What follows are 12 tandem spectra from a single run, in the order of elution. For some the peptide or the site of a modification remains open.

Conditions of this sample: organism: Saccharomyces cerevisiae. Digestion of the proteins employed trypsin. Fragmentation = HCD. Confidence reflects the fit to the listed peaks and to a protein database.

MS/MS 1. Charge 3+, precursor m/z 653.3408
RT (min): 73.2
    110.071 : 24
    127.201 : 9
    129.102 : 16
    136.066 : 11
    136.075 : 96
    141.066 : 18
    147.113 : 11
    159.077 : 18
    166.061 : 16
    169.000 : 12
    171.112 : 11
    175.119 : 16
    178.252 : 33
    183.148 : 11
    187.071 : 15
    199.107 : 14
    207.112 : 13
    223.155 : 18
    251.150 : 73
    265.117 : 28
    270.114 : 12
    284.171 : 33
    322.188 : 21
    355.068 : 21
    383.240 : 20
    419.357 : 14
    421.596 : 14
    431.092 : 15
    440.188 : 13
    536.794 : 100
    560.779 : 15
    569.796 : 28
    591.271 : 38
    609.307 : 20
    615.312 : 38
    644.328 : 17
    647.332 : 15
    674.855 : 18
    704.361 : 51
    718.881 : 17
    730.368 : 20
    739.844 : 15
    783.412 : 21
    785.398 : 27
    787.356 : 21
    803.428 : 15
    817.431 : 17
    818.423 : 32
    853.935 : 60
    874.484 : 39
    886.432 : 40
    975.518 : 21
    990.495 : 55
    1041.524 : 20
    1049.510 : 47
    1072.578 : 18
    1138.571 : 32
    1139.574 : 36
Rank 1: LHAAESPLPSHLINC[+71.0371]AGR with an M+1 precursor - 0.90
Fragment matches:
- immonium H, 110.071
- y1, 175.119
- a2, 223.155
- b2, 251.150
- b3, 322.188
- y10-H2O 2+, 560.779
- y10 2+, 569.796
- y5, 591.271
- b6, 609.307
- y17 3+, 615.312
- parent-NH3 3+, 647.332
- y12 2+, 674.855
- y6, 704.361
- y7, 817.431
- y15 2+, 818.423
- y16 2+, 853.935
- y9, 1041.524
- y10, 1138.571
- y10 13C, 1139.574

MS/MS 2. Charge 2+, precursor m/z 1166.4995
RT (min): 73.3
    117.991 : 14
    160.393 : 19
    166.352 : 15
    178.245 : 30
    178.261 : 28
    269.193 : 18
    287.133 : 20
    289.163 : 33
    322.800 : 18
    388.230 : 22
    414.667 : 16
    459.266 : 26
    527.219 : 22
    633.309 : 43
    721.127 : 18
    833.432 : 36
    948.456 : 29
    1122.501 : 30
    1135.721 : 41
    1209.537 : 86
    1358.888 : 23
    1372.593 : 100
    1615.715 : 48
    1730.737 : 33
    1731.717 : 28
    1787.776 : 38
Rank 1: GAGGGSSAGN[+0.9840]GSVYSC[+71.0371]DSLC[+71.0371]AVNR - 0.90
Fragment matches:
- y2, 289.163
- y3, 388.230
- y4, 459.266
- b8-H2O, 527.219
- y5, 633.309
- y7, 833.432
- y8, 948.456
- y9, 1122.501
- y10, 1209.537
- y11, 1372.593
- y14, 1615.715
- y15, 1730.737
- y16, 1787.776

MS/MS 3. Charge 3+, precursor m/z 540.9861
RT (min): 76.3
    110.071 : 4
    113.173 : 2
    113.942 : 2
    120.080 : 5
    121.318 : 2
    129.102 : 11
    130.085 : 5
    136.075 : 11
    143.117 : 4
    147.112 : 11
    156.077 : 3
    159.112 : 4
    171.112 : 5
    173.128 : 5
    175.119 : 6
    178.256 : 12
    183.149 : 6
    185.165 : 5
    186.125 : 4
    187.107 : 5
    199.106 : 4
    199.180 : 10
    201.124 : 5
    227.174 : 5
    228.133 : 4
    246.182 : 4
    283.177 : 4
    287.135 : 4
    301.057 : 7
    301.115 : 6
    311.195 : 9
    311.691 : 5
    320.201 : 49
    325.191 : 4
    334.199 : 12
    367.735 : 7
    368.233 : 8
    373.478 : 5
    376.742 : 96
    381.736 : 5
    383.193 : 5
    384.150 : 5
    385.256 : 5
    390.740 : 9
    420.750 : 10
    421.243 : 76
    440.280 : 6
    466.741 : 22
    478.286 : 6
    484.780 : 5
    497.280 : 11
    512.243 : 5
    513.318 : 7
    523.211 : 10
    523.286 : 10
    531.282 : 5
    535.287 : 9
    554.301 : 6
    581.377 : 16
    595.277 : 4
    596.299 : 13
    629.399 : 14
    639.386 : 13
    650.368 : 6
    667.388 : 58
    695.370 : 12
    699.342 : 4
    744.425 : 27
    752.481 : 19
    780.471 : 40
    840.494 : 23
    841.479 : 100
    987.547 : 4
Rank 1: RKPDGILPN[+0.9840]GLNVVK - 0.90
Fragment matches:
- y1-H2O, 129.102
- y1-NH3, 130.085
- int. GI-CO, 143.117
- y1, 147.112
- int. GI, 171.112
- y3 2+, 173.128
- int. IL-CO, 199.180
- int. IL, 227.174
- int. LN, 228.133
- y2, 246.182
- b6-H2O 2+, 325.191
- b6 2+, 334.199
- b7-H2O 2+, 381.736
- int. PDGI, 383.193
- b7 2+, 390.740
- y8 2+, 421.243
- b4, 497.280
- b5, 554.301
- int. PN[+0.9840]GLNV, 596.299
- y6, 629.399
- b6-NH3, 650.368
- b6, 667.388
- y7, 744.425
- a7, 752.481
- b7, 780.471
- y8, 841.479

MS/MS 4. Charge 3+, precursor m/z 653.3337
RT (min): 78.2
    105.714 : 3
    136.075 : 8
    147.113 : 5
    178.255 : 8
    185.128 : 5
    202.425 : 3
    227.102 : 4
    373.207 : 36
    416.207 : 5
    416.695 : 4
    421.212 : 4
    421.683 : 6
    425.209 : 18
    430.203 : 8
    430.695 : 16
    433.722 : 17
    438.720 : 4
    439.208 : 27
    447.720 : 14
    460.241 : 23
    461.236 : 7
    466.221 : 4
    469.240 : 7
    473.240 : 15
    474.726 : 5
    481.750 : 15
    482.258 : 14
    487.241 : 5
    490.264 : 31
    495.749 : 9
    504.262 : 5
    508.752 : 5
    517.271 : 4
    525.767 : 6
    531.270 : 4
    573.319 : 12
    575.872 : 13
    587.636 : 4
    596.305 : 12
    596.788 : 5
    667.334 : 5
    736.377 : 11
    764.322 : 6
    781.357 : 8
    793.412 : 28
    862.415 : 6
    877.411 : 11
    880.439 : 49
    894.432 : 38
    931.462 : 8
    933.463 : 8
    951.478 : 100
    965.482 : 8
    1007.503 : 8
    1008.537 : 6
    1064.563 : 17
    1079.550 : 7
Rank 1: KGSKEDNLIASGYLSPEK, carrying a sodium ion in place of a proton (+21.982 Da) at an undetermined site - 0.90
Fragment matches:
- immonium Y, 136.075
- y1, 147.113
- int. IA, 185.128
- int. PE, 227.102
- y3, 373.207
- b8-H2O 2+, 438.720
- b8-NH3 2+, 439.208
- b8 2+, 447.720
- y4, 460.241
- int. YLSP, 461.236
- b9-NH3 2+, 495.749
- b9 2+, 504.262
- b10-NH3 2+, 531.270
- y5, 573.319
- y6, 736.377
- b7-NH3, 764.322
- b7, 781.357
- y7, 793.412
- y8-H2O, 862.415
- b8-NH3, 877.411
- y8, 880.439
- b8, 894.432
- y9-H2O, 933.463
- y9, 951.478
- b9, 1007.503
- y10, 1064.563

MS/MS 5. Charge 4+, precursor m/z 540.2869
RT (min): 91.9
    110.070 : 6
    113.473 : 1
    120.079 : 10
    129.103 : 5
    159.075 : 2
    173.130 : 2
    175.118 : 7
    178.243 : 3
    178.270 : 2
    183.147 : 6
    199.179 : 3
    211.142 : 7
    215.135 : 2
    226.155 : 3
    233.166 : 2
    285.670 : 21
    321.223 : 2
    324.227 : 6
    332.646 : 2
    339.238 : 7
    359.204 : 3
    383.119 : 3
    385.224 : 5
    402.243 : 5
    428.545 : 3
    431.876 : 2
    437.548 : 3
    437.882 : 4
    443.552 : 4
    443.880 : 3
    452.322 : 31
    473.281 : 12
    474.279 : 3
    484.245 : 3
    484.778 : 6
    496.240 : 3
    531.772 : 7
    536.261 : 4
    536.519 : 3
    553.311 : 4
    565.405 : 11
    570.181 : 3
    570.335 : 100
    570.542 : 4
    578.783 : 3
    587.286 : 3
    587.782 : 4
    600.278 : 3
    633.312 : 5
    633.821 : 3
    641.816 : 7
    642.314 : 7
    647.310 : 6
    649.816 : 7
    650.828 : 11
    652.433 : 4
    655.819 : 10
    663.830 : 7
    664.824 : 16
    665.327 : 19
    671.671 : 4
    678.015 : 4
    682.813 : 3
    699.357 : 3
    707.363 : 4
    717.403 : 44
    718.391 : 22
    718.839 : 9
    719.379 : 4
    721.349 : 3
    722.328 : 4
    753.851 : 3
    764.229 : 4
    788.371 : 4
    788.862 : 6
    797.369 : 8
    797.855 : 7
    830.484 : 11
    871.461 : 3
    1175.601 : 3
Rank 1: KPILISAAEEDHIFPANLR with an aluminium ion in place of three protons (+23.958 Da) (unlocalised) - 0.90
Fragment matches:
- immonium H, 110.070
- immonium F, 120.079
- int. SA, 159.075
- y1, 175.118
- int. PI-CO, 183.147
- int. PI, 211.142
- b2, 226.155
- y5 2+, 285.670
- b3-H2O, 321.223
- int. PIL, 324.227
- b3, 339.238
- y6 2+, 359.204
- y3-NH3, 385.224
- y3, 402.243
- b12 3+, 443.552
- b4, 452.322
- y4, 473.281
- y5-NH3, 553.311
- b5, 565.405
- y5, 570.335
- b11-H2O 2+, 587.286
- b11-NH3 2+, 587.782
- b6, 652.433
- b12-H2O 2+, 655.819
- b12 2+, 664.824
- b12 2+ 13C, 665.327
- y11 2+, 682.813
- y6, 717.403
- y13 2+, 753.851
- y14 2+, 797.369
- y7, 830.484

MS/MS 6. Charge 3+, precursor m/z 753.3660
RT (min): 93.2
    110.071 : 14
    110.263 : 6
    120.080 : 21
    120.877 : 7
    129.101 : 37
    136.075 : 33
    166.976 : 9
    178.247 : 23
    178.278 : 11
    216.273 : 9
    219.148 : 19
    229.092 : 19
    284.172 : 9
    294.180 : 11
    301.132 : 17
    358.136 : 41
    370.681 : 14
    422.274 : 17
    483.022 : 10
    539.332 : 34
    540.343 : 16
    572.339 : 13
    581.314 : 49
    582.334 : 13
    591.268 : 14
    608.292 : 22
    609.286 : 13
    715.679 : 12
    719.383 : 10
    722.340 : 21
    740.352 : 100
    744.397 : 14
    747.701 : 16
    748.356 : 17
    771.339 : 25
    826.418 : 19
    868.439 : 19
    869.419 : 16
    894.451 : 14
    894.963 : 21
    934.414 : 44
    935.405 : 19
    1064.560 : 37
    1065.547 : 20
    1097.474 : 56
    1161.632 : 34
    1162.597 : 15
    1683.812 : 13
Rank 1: NNEIHYYYPPVKPQGC[+71.0371]HK - 0.90
Fragment matches:
- immonium H, 110.071
- y1-H2O, 129.101
- immonium Y, 136.075
- b2, 229.092
- y2, 284.172
- int. PPV, 294.180
- int. HY, 301.132
- b3, 358.136
- y6 2+, 370.681
- int. PPVK, 422.274
- y10 2+, 581.314
- y6, 740.352
- parent-NH3 3+, 747.701
- b6, 771.339
- y7, 868.439
- y14 2+, 894.451
- b7, 934.414
- y9, 1064.560
- b8, 1097.474
- y10, 1161.632

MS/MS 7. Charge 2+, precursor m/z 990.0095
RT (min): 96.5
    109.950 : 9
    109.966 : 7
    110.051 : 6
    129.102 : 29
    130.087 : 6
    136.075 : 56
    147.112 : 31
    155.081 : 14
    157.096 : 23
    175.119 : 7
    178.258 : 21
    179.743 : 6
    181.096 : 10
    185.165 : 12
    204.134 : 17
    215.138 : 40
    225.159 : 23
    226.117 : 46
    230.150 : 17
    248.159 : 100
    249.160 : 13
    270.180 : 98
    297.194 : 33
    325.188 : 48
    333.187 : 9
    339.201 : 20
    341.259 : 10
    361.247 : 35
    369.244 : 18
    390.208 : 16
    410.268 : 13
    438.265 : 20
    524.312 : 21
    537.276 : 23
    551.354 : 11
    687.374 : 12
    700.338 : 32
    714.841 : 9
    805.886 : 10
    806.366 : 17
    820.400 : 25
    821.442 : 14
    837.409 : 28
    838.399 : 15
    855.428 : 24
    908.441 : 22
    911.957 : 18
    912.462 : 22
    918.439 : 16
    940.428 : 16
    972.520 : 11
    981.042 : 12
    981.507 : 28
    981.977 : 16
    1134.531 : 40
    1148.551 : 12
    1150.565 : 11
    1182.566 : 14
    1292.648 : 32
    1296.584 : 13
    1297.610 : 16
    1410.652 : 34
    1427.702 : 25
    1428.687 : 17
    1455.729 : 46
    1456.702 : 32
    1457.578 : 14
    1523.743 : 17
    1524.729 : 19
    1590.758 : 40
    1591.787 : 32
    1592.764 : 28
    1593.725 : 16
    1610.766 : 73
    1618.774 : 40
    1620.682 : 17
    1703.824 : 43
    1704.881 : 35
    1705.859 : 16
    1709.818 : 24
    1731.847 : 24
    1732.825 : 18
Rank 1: GVLVSLNDQISSGYYITK and a sodium ion in place of a proton (+21.982 Da), position not fixed by the fragments - 0.90
Fragment matches:
- a2, 129.102
- y1-NH3, 130.087
- immonium Y, 136.075
- y1, 147.112
- b2, 157.096
- int. IT, 215.138
- y2-H2O, 230.150
- y2, 248.159
- b3, 270.180
- y3, 361.247
- b4, 369.244
- b5-H2O, 438.265
- y4, 524.312
- b6-H2O, 551.354
- y5, 687.374
- y14 2+, 805.886
- y15 2+, 855.428
- y16 2+, 911.957
- y16 2+ 13C, 912.462
- y8, 918.439
- parent-NH3 2+, 981.507
- b13, 1292.648
- y11, 1296.584
- y12, 1410.652
- a14, 1427.702
- b14, 1455.729
- y13, 1523.743
- y14-H2O, 1592.764
- y14-NH3, 1593.725
- y14, 1610.766
- b15, 1618.774
- y15, 1709.818
- b16, 1731.847

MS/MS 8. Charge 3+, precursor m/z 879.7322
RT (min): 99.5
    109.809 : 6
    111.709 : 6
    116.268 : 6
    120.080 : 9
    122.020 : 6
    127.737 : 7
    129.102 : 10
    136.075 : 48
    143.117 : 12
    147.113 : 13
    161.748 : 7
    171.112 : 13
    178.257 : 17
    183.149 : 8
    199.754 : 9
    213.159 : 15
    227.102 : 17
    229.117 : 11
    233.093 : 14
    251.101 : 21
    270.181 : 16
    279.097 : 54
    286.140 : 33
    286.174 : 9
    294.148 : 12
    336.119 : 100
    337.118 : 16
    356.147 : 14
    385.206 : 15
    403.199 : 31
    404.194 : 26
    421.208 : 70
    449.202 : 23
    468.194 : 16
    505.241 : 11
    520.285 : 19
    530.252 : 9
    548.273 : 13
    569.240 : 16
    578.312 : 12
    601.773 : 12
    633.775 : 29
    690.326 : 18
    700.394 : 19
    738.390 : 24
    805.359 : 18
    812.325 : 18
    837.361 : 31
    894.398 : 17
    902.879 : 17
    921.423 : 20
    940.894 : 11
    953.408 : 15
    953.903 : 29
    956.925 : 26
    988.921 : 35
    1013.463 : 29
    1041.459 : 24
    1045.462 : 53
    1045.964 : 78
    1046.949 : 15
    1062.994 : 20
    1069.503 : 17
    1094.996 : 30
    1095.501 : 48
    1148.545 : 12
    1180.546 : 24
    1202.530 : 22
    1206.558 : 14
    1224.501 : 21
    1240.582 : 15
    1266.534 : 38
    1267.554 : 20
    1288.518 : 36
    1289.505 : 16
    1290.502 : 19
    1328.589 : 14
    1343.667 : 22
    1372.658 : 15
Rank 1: unassigned

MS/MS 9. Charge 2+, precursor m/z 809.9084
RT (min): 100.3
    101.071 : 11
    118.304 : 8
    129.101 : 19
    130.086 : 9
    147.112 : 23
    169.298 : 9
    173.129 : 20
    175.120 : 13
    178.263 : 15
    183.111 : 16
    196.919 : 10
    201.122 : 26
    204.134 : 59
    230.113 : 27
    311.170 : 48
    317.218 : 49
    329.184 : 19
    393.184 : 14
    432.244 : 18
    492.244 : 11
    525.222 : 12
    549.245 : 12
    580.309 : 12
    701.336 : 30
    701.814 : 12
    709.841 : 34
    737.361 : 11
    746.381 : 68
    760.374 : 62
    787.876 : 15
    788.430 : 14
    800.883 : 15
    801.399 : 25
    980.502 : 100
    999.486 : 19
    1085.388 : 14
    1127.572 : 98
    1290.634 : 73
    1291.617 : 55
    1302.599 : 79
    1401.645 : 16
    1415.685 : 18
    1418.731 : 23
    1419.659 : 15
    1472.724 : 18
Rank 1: VTQYFGLLNEDLGK and a sodium ion in place of a proton (+21.982 Da), position not fixed by the fragments - 0.90
Fragment matches:
- immonium Q, 101.071
- y1-H2O, 129.101
- y1-NH3, 130.086
- y1, 147.112
- a2, 173.129
- b2-H2O, 183.111
- b2, 201.122
- y2, 204.134
- int. TQ, 230.113
- b3-H2O, 311.170
- y3, 317.218
- b3, 329.184
- y4, 432.244
- b4, 492.244
- y12-NH3 2+, 701.336
- y12 2+, 709.841
- y13 2+, 760.374
- parent-NH3 2+, 801.399
- y9, 980.502
- y10, 1127.572
- y11, 1290.634
- b11, 1302.599
- y12-NH3, 1401.645
- b12, 1415.685
- b13, 1472.724

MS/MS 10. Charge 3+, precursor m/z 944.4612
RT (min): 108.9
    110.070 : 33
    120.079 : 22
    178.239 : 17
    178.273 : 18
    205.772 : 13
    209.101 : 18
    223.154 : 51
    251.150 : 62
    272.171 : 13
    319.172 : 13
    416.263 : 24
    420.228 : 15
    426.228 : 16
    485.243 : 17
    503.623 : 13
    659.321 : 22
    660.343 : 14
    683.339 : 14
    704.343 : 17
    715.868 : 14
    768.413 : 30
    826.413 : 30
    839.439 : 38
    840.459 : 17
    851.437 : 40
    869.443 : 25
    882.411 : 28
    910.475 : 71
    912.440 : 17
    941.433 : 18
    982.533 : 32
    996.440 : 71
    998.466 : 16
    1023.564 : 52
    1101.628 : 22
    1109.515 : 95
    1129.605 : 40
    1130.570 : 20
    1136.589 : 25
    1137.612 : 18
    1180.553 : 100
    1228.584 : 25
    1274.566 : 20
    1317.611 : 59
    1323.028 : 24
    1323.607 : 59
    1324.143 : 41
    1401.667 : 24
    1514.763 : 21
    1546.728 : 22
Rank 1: HLN[+0.9840]M[+15.9949]TVAELFLDIHAIYEEQQGSR - 0.35
Fragment matches:
- immonium H, 110.070
- immonium F, 120.079
- a2, 223.154
- b2, 251.150
- y3, 319.172
- y11 2+, 659.321
- y6, 704.343
- y12 2+, 715.868
- b14 2+, 826.413
- y8, 996.440
- y9, 1109.515
- y10, 1180.553
- y11, 1317.611
- b12, 1401.667
- b13, 1514.763

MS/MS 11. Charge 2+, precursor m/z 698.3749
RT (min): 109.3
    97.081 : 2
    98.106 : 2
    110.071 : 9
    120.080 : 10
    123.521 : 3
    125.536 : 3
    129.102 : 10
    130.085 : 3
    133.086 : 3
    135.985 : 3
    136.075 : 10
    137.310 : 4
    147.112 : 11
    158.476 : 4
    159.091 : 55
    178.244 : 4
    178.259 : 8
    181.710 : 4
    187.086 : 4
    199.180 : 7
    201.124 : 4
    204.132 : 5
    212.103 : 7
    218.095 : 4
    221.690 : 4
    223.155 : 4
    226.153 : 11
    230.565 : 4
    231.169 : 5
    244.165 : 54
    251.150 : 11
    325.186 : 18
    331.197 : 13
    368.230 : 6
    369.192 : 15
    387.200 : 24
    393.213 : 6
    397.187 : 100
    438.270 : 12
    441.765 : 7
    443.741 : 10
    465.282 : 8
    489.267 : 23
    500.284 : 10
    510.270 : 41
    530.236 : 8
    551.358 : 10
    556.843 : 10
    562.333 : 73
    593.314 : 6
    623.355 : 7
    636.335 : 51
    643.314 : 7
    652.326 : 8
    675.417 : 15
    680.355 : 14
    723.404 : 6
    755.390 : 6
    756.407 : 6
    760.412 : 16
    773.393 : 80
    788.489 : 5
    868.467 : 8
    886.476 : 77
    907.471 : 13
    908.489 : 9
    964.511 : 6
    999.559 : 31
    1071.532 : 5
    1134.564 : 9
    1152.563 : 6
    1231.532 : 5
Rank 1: LN[-17.0265]WILHFGTSPK - 0.75
Fragment matches:
- immonium H, 110.071
- immonium F, 120.080
- y1-H2O, 129.102
- y1-NH3, 130.085
- y1, 147.112
- immonium W, 159.091
- int. LH-CO, 223.155
- y2-H2O, 226.153
- y2, 244.165
- int. LH, 251.150
- y3, 331.197
- a3, 369.192
- y7 2+, 387.200
- b3, 397.187
- y8 2+, 443.741
- y5, 489.267
- y9 2+, 500.284
- b4, 510.270
- b5, 623.355
- y6, 636.335
- b6, 760.412
- y7, 773.393
- y8-H2O, 868.467
- y8, 886.476
- b8, 964.511
- y9, 999.559
- b10-H2O, 1134.564

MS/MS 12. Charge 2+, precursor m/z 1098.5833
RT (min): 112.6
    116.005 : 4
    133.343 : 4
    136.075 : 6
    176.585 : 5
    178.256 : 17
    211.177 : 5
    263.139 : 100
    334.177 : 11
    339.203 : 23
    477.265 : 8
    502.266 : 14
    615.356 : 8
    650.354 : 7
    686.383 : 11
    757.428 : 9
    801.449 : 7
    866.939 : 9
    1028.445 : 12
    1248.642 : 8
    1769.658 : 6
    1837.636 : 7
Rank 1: YSIIVAATASEAAPLQYLAPF - 0.60
Fragment matches:
- immonium Y, 136.075
- y2, 263.139
- y3, 334.177
- int. PLQ, 339.203
- b4, 477.265
- int. PLQY, 502.266
- int. PLQYLA, 686.383
- b8-H2O, 801.449
- b13, 1248.642